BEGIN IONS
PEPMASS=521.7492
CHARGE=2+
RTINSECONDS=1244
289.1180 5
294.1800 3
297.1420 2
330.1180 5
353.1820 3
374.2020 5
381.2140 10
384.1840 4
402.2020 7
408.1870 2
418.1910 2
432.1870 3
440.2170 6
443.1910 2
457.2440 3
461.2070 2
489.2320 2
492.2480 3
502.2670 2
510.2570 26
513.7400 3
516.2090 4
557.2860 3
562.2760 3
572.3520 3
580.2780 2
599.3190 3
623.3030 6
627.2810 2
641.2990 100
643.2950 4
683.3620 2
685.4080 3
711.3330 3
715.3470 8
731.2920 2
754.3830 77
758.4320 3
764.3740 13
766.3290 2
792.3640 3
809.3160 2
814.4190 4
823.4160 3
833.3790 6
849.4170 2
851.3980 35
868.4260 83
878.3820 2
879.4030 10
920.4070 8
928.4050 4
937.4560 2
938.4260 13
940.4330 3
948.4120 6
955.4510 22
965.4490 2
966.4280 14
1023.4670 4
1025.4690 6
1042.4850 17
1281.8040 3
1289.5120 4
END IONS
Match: SSNLMESFK - very high
Elemental formula: C44H71N11O16S
Backbone bonds with an ion: 7 of 8
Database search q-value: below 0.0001
Peak identities: b3 (289.1180) | y2 (294.1800) | a4 (374.2020) | y3 (381.2140) | b4 (402.2020) | internal LMES (461.2070) | y4-H2O (492.2480) | y4 (510.2570) | b5-NH3 (516.2090) | y5 (641.2990) | y6 (754.3830) | y7-NH3 (851.3980) | y7 (868.4260) | b8-H2O (878.3820) | y8-H2O (937.4560) | y8-NH3 (938.4260) | y8 (955.4510) | p (1042.4850)

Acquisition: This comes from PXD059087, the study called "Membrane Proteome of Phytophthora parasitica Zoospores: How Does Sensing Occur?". This sample is of Phytophthora nicotianae origin. Conditions of this sample: material: zoospore flagella membrane fraction; time: zoospore stage; medium: V8 liquid medium, then 2% water agar for 7 days, zoospores released in water; extract: membrane-enriched (Mem-PER), SDS-PAGE gel band in-gel tryptic digest. Enzyme used for proteolysis: trypsin. Instrument: timsTOF Pro.